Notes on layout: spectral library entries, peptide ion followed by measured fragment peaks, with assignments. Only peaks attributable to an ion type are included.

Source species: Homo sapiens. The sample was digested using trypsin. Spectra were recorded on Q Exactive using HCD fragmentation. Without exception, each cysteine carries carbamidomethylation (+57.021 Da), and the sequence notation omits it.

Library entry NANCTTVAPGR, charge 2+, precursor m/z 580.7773
133.042 17 immonium C(cam)
158.093 78 a2
175.119 28 y1
186.087 73 b2
275.082 26 int. NC
283.102 14 b3-NH3
300.130 28 b3
312.168 24 y3-NH3
329.194 85 y3
400.229 100 y4
460.157 17 b4
499.299 48 y5
600.346 91 y6
701.398 97 y7
861.428 70 y8
975.468 68 y9
Confidence in the match: 0.99